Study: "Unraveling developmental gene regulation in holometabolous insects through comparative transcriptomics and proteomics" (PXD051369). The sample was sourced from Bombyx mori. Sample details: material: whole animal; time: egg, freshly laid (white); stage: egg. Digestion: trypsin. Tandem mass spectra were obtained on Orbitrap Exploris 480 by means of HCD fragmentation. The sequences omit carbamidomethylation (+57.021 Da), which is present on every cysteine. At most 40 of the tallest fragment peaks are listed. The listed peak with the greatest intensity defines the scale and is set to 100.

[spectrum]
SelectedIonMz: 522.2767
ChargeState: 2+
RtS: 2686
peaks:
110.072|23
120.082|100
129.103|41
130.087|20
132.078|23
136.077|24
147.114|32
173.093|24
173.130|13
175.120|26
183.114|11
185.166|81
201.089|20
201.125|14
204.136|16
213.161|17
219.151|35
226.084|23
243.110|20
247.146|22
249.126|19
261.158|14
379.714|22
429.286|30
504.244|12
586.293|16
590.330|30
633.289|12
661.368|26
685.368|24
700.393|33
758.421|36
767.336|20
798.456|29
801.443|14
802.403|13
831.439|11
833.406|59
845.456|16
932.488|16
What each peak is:
147.114,y1 +K
700.393,y6
801.443,y7 +T
243.110,b2 +NQ
129.103,y1-H2O
130.087,y1-NH3
226.084,b2-NH3
Candidate sequences:
1. NQTPLDVEK [0.90]
Chemical formula: C44H74N12O17 | Cleavages seen: 3 of 8 | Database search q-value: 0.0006 | Order not shown by the fragments: N1-Q2, P4-E8